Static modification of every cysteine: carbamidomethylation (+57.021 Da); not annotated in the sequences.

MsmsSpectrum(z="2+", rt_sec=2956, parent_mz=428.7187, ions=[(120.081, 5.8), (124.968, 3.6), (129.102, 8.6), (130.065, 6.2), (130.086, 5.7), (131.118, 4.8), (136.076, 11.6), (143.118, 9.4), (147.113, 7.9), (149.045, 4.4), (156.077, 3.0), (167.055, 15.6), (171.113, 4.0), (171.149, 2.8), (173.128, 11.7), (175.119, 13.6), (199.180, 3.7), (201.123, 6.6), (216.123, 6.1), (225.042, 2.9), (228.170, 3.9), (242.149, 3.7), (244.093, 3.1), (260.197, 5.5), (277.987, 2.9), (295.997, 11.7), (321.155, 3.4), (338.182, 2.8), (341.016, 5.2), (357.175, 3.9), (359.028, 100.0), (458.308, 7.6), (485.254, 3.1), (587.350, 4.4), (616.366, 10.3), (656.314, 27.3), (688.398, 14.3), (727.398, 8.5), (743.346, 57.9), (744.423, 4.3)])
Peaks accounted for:
y6: 743.346
y5: 656.314
y1: 175.119
a2: 173.128
Y immonium: 136.076
b2: 201.123
F immonium: 120.081
y2-NH3: 321.155
y3: 485.254
y2: 338.182
Best hit: ISGNFYR
Confidence: firm
Next best: n/a
Molecular formula: C39H57N11O11 | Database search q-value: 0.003 | Precursor neutral mass: 855.423 Da

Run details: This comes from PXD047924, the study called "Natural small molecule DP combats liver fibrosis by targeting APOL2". Sample source (organism): Homo sapiens. Recorded for this sample: strain: LX-2; material: hepatic stellate cells (live-cell labeling); comparison: 10 µM DP-PT probe versus no-probe control. Proteins were digested with trypsin. MS/MS on Q Exactive, fragmentation by HCD.